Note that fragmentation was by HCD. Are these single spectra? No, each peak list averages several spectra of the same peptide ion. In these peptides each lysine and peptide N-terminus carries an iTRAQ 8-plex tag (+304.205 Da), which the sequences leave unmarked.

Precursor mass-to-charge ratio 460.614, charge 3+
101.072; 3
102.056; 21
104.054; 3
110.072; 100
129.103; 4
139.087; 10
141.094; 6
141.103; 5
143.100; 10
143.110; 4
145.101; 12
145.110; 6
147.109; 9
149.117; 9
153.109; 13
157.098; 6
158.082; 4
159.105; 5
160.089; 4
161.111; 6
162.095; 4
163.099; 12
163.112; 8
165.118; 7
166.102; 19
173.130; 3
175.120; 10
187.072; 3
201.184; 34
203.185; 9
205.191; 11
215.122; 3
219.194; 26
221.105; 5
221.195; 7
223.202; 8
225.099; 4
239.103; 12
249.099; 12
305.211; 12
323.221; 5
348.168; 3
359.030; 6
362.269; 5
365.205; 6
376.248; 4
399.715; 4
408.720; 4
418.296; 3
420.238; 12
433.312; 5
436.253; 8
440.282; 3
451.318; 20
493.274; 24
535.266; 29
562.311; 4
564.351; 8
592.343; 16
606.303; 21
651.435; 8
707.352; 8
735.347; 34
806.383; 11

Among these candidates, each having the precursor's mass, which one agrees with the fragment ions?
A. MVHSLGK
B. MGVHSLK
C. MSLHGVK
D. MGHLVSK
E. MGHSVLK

B, i.e. MGVHSLK.

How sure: very high, 99%
Labelled peaks:
mz,ion
104.054,immonium M
110.072,immonium H
305.211,tag ion
365.205,b_4++
399.715,b_5-H2O++
408.720,b_5++
433.312,y_1-H2O+
436.253,b_1+
451.318,y_1+
493.274,b_2+
564.351,a_3+
592.343,b_3+
651.435,y_3+